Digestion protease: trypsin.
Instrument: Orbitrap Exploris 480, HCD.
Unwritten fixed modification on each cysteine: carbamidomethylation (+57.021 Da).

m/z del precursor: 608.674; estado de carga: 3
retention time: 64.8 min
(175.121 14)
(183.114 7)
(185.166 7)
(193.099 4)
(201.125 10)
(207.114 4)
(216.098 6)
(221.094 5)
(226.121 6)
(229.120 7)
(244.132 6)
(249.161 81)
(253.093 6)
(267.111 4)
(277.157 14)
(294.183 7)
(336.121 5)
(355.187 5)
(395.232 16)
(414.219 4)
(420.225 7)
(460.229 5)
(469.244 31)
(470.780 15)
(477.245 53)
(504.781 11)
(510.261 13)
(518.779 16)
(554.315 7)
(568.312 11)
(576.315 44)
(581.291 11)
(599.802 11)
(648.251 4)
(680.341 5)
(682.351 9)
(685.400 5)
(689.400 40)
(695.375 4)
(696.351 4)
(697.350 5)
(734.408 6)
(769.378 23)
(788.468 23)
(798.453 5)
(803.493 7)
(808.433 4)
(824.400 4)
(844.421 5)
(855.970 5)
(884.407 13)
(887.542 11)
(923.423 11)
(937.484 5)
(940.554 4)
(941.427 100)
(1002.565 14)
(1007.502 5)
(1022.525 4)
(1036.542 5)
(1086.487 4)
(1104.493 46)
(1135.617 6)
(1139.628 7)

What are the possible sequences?
  LDKSQIHDVVLVGGSTR (confidence 0.99)

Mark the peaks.
y1 at 175.12; y4 at 420.23; y5 at 477.25; y6 at 576.32; y7 at 689.40; y8 at 788.47; y9 at 887.54; y10 at 1002.57; y11 at 1139.63; y14(2+) at 734.41; y15(2+) at 798.45; y16(2+) at 855.97; b2 at 229.12; b6 at 685.40; b8 at 937.48; b8(2+) at 469.24; b9 at 1036.54; b9(2+) at 518.78; b10 at 1135.62; b10(2+) at 568.31; b9-NH3(2+) at 510.26; a2 at 201.13; int SQ at 216.10; int DK at 244.13; int HD at 253.09

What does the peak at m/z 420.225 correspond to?
The peak at m/z 420.225 is the ion y4, which here means the last 4 residues (GSTR), charge 1+.

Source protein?
Heat shock protein 70 (A0A8R1WLW2), residues 324 to 340 (other genes whose proteins hold it: 5).

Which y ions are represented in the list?
y1, y4, y5, y6, y7, y8, y9, y10, y11, y14, y15 and y16.

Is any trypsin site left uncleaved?
The count is 1, after K3.